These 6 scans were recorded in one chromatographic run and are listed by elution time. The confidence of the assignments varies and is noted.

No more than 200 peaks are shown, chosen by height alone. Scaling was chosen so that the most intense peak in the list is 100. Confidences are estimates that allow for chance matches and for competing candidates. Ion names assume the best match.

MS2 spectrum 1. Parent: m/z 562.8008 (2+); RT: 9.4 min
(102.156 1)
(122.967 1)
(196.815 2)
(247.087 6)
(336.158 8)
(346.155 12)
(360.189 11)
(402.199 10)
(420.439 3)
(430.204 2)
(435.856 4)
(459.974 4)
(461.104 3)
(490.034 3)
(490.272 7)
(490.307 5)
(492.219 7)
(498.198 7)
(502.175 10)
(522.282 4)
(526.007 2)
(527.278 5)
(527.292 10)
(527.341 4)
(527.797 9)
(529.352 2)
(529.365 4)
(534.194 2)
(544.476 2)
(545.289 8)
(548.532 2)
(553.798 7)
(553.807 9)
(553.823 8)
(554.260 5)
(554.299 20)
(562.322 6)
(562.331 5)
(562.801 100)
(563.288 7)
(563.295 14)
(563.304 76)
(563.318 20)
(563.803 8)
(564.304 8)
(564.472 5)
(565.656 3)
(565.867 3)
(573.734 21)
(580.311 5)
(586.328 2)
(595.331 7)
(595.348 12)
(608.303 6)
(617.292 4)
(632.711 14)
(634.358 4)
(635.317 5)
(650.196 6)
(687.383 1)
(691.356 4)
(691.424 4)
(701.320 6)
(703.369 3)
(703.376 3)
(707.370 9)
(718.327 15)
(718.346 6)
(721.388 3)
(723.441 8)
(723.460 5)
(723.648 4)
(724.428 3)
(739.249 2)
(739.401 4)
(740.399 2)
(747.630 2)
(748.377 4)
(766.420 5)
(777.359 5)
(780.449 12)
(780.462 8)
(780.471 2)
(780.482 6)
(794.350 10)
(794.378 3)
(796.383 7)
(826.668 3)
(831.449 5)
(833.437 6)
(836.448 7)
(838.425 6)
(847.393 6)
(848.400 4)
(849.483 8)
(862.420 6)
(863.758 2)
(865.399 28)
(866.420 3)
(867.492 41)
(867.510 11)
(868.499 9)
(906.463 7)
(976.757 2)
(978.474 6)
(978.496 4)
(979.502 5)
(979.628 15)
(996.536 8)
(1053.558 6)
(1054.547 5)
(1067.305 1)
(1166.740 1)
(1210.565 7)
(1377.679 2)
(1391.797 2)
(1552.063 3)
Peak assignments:
595.348 y5
723.441 y6 +K
780.462 y7 +G
867.492 y8 +S
996.536 y9 +E
1053.558 y10 +G
527.278 y10²⁺
617.292 b7
718.346 b8 +T
865.399 b9 +F
978.496 b10 +L
490.307 y4-H2O
849.483 y8-H2O
979.502 y9-NH3
701.320 b8-NH3
847.393 b9-H2O
553.798 precursor-H2O²⁺
562.801 precursor²⁺
336.158 internal STF
360.189 internal SGKS
402.199 internal ESGK
563.304 precursor²⁺ 13C
563.803 precursor²⁺ 13C2
564.304 precursor²⁺ 13C3
848.400 b9-H2O 13C
868.499 y8 13C
Peptide: AGESGKSTFLK (secure)
Bonds covered: 10 of 10 | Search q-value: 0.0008

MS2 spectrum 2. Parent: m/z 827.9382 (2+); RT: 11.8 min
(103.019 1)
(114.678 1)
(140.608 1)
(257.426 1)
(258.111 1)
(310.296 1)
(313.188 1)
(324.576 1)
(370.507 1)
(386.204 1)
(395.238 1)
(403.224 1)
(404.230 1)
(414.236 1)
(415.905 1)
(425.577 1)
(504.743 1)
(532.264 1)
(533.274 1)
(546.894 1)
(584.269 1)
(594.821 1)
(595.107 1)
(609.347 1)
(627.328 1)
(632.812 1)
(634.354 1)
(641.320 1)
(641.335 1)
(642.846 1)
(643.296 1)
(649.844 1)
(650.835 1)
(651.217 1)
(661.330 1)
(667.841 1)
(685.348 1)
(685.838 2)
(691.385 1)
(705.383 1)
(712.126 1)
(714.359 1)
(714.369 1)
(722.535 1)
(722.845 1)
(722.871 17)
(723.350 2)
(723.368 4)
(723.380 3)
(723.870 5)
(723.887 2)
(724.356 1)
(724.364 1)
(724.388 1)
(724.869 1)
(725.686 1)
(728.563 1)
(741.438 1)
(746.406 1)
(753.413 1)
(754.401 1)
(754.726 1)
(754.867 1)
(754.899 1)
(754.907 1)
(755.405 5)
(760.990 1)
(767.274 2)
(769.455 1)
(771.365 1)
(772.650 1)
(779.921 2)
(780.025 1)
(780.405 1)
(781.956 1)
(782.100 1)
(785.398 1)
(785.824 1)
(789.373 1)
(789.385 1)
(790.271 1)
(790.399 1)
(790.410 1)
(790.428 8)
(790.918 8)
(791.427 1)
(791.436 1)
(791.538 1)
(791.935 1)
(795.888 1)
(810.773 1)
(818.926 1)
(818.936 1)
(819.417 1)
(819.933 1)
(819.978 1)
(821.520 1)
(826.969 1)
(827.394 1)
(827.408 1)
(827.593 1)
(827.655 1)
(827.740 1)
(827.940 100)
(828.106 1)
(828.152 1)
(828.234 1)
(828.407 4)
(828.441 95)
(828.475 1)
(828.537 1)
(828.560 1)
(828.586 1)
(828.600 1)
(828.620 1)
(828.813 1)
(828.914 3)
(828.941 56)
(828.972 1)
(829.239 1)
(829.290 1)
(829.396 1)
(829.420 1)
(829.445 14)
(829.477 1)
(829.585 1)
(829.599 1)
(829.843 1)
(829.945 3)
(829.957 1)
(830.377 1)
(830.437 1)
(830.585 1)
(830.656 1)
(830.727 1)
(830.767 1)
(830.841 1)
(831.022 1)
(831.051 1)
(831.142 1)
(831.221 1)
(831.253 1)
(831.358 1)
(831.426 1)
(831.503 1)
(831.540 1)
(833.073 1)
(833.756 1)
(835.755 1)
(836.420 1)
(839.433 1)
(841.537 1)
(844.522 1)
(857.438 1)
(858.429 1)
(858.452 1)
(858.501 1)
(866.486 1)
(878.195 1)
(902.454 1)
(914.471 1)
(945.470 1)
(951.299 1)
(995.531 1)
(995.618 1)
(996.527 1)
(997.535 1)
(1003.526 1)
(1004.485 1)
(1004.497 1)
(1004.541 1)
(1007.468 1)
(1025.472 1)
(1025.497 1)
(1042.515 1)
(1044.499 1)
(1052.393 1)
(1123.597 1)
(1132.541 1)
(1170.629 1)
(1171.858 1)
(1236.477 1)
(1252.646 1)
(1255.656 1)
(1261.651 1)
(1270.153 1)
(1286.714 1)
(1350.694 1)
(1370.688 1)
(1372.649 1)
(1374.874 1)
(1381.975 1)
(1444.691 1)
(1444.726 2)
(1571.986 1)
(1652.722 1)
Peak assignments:
403.224 y4
532.264 y5 +E
789.373 y7 +EQ
902.454 y8 +I
1132.541 y10 +ET
1444.726 y13 +PSK
722.871 y13²⁺
753.413 b7
866.486 b8 +I
995.531 b9 +E
1123.597 b10 +Q
1252.646 b11 +E
754.899 b13²⁺ +KQ
790.428 b14²⁺ +A
258.111 y3-NH3
386.204 y4-NH3
643.296 y6-NH3
771.365 y7-H2O
714.359 y13-NH3²⁺
634.354 b6-H2O
818.936 precursor-H2O²⁺
819.417 precursor-NH3²⁺
827.940 precursor²⁺
313.188 internal PSK
404.230 y4 13C
723.368 y13²⁺ 13C
723.380 y13²⁺ 13C
723.870 y13²⁺ 13C2
723.887 y13²⁺ 13C2
724.388 y13²⁺ 13C3
Peptide: PLPSKETIEQEKQAG (secure)
Bonds covered: 9 of 14 | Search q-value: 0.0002 | Protein match: Thymosin beta-4 (Tmsb4x, P20065)

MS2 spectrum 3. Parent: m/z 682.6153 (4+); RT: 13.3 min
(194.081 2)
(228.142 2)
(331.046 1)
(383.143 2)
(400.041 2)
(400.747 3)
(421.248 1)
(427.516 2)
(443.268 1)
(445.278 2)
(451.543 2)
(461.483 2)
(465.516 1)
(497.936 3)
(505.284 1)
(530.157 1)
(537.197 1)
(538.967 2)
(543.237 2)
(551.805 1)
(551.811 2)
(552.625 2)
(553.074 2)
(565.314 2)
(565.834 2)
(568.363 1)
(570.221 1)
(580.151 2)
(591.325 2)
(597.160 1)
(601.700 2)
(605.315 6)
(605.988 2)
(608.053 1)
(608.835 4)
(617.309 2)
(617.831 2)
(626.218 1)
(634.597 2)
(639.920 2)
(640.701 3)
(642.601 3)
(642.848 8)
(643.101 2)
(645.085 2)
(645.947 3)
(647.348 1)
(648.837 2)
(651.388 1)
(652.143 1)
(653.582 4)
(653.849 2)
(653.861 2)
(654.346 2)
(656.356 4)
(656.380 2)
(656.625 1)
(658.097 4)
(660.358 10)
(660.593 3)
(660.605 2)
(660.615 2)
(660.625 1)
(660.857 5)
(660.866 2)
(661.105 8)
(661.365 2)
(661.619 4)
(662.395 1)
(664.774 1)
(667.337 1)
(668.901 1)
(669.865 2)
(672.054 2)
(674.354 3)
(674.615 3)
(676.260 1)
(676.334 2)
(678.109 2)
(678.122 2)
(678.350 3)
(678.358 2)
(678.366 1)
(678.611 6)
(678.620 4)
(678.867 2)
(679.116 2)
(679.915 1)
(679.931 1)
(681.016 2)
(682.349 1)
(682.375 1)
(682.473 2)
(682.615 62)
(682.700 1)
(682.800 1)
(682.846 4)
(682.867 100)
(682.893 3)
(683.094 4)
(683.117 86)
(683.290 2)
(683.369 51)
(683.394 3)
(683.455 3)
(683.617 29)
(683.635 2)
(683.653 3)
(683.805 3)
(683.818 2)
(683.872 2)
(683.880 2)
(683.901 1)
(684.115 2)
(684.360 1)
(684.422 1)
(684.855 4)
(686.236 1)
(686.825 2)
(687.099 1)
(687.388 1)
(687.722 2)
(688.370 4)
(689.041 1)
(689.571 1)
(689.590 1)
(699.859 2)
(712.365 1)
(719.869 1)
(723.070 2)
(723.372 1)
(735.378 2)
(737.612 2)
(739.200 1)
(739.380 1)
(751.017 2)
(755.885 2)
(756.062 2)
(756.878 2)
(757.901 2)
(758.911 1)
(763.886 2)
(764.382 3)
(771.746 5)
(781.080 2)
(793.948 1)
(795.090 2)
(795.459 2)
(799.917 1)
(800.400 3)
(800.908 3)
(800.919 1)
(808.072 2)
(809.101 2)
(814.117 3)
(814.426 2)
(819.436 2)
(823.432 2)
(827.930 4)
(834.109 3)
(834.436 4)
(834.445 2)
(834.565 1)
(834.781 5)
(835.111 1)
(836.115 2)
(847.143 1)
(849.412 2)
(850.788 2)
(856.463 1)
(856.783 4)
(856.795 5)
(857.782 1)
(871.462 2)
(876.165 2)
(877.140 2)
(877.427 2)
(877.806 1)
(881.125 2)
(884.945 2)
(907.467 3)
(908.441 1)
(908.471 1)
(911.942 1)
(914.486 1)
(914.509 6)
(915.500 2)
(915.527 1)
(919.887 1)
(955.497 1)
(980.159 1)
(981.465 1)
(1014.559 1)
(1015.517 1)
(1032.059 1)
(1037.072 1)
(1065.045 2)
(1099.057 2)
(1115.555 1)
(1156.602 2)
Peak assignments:
667.337 y7
699.859 y12²⁺
799.917 y14²⁺ +SL
907.467 y16²⁺ +SK
605.315 y16³⁺
1065.045 y19²⁺ +TVD
834.109 y22³⁺ +KSR
443.268 b4
914.509 b8
565.314 b10²⁺ +SK
608.835 b11²⁺ +S
856.463 b22³⁺
617.309 y11-H2O²⁺
656.380 b12-H2O²⁺
678.109 precursor-H2O⁴⁺
678.358 precursor-NH3⁴⁺
682.615 precursor⁴⁺
678.611 precursor-NH3⁴⁺ 13C
678.867 precursor-NH3⁴⁺ 13C2
679.116 precursor-NH3⁴⁺ 13C3
834.436 y22³⁺ 13C
834.445 y22³⁺ 13C
834.781 y22³⁺ 13C2
835.111 y22³⁺ 13C3
Peptide: VQKSRTVDSKSLFHYRQYSAGKAA (uncertain)

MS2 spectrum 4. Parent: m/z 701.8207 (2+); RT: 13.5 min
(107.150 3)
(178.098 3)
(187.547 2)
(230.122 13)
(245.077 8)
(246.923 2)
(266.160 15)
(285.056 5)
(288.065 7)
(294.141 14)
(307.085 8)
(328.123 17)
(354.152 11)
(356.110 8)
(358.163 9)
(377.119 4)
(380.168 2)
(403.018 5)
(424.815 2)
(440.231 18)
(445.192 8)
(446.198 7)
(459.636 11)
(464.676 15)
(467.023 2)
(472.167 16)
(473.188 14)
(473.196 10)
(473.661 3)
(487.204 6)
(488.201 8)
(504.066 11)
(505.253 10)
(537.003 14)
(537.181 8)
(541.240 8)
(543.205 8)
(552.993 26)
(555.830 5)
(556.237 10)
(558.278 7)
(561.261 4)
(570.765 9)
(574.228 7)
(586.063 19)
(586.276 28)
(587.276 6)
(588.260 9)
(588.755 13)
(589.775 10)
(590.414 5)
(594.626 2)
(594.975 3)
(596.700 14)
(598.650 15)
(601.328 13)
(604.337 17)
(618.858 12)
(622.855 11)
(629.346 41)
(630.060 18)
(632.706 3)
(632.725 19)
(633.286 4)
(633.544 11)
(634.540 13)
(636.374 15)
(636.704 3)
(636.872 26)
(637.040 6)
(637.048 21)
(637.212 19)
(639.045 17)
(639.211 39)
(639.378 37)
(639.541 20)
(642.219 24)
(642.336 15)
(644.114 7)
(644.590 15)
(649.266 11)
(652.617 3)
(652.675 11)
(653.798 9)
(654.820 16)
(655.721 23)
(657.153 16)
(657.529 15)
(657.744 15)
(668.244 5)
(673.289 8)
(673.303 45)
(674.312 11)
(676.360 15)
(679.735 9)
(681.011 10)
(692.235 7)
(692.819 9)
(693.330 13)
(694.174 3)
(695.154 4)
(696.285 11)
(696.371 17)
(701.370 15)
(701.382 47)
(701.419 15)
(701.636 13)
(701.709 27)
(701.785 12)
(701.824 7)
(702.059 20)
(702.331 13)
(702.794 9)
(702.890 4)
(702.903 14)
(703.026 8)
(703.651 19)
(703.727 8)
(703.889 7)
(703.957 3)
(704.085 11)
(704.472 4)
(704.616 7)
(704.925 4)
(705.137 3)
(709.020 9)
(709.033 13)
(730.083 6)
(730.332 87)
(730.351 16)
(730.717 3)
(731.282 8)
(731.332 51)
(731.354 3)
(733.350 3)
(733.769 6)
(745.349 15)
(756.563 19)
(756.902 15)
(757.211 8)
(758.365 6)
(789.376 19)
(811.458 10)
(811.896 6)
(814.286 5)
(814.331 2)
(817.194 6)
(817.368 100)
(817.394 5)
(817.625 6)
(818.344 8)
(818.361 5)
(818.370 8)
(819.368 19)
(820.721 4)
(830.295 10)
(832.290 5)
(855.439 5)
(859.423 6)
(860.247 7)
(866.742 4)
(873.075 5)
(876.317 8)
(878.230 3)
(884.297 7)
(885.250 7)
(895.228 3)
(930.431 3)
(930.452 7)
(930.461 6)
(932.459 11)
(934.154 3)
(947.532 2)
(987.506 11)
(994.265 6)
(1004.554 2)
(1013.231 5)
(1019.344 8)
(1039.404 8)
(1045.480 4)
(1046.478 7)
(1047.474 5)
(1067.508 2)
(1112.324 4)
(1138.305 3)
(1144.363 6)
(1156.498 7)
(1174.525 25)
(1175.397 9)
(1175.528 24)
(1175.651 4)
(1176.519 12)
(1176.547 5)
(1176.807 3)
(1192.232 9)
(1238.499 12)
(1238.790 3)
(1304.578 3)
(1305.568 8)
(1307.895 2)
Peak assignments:
633.286 y5
730.332 y6 +P
817.368 y7 +S
930.452 y8 +L
1045.480 y9 +D
1174.525 y10 +E
358.163 b3 +VEE
473.188 b4 +D
586.276 b5 +L
673.303 b6 +S
1156.498 y10-H2O
445.192 a4
558.278 a5
692.819 precursor-H2O²⁺
701.824 precursor²⁺
587.276 b5 13C
674.312 b6 13C
1175.528 y10 13C
Peptide: VEEDLSPEEAER (probable)
Bonds covered: 6 of 11 | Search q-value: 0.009 | Protein match: Proline dehydrogenase 1, mitochondrial (Prodh, Q9WU79)

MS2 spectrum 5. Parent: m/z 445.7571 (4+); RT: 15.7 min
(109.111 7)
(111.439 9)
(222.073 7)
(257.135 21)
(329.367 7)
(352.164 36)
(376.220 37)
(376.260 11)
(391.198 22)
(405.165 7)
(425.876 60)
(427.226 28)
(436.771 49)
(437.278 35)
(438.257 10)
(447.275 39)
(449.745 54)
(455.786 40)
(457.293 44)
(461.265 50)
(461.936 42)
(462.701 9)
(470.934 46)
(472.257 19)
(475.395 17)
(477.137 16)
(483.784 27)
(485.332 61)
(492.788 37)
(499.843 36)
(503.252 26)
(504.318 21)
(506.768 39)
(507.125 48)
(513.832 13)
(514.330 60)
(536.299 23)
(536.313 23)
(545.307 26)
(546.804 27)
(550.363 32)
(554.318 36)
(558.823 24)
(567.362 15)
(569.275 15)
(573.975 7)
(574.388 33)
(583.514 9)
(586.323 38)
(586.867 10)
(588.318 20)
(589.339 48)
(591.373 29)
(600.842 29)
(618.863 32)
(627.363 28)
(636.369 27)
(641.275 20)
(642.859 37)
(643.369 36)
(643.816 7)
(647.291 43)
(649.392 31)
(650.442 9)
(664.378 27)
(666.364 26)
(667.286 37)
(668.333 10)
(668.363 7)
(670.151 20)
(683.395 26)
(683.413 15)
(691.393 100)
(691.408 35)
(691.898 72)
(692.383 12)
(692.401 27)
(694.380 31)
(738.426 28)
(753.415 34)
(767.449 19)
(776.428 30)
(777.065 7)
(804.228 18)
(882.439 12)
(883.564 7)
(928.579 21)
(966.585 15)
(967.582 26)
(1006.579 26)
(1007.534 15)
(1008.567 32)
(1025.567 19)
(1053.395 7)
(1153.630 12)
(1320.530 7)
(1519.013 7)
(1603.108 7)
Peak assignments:
376.220 y3 +TKQ
504.318 y4 +K
586.323 y10²⁺
642.859 y11²⁺ +I
691.393 y12²⁺ +P
461.265 y12³⁺
753.415 b14²⁺
545.307 b15³⁺ +K
1153.630 y10-H2O
694.380 b13-NH3²⁺
691.898 y12²⁺ 13C
692.401 y12²⁺ 13C2
Peptide: VIGEPIDERGPIKTKQ (probable)
Bonds covered: 7 of 15 | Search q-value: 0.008 | Protein match: ATP synthase F(1) complex catalytic subunit beta, mitochondrial (Atp5f1b, P56480)

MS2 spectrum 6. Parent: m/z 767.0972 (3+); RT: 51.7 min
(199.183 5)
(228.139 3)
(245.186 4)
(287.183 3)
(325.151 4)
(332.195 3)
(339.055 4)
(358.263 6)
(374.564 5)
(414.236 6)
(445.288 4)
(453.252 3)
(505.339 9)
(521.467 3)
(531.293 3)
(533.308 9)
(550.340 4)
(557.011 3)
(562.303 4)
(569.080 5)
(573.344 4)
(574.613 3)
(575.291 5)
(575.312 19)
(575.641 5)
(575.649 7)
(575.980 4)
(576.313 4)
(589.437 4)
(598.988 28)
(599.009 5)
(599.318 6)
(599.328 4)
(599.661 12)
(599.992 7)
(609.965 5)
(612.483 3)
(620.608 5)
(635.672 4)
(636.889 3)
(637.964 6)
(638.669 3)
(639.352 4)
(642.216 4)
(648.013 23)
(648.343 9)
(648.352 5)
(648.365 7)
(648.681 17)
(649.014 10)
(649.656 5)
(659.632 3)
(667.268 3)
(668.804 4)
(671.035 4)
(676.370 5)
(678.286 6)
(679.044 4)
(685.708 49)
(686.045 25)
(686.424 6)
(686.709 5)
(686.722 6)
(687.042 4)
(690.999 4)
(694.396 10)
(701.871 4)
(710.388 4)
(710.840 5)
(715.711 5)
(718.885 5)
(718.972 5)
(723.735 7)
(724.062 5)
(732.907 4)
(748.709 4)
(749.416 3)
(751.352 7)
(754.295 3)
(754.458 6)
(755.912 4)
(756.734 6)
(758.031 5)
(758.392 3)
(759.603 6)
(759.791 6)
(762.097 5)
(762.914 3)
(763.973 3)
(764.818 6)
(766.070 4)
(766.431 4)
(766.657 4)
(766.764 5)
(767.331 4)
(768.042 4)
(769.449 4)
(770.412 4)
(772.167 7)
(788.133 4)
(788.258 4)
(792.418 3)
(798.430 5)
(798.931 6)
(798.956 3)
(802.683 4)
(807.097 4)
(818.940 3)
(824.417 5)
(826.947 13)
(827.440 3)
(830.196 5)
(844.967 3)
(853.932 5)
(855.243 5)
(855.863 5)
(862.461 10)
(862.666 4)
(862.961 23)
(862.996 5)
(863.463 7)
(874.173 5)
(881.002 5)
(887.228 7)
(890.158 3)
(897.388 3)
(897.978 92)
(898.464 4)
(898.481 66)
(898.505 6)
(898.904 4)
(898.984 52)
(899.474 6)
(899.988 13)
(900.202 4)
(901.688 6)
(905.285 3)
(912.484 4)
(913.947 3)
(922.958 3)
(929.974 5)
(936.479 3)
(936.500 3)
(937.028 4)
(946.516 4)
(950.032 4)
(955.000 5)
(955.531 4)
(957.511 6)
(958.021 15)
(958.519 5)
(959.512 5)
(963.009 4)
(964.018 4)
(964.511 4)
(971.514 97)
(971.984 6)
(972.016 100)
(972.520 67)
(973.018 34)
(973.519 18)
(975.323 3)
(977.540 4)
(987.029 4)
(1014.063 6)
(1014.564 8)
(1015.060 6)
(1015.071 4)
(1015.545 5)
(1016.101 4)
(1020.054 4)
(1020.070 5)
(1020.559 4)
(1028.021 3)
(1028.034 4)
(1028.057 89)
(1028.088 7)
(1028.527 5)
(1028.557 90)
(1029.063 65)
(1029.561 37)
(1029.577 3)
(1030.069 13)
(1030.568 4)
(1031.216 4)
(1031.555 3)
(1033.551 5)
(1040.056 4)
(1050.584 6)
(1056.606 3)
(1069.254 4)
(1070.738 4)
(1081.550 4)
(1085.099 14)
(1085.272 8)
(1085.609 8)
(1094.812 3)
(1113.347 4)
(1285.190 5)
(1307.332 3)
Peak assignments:
245.186 y2 +LL
505.339 y4 +FL
762.914 b14²⁺
798.430 b15²⁺ +A
826.947 b16²⁺ +G
862.461 b17²⁺ +A
897.978 b18²⁺ +A
971.514 b19²⁺ +F
1028.057 b20²⁺ +L
936.479 b9-NH3
963.009 b19-NH3²⁺
332.195 internal AFL
798.931 b15²⁺ 13C
898.481 b18²⁺ 13C
898.984 b18²⁺ 13C2
972.016 b19²⁺ 13C
972.520 b19²⁺ 13C2
973.018 b19²⁺ 13C3
1028.557 b20²⁺ 13C
1029.063 b20²⁺ 13C2
1029.561 b20²⁺ 13C3
Peptide: AAFSKYLTARNTSLAGAAFLLL (probable)
Bonds covered: 7 of 21 | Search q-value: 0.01

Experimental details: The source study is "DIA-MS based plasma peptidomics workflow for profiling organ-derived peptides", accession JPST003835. The sample originates from Mus musculus. The sample: material: liver; extract: endogenous peptide extract. Take into account that no protease digestion was applied to these peptides. Recorded on timsTOF HT.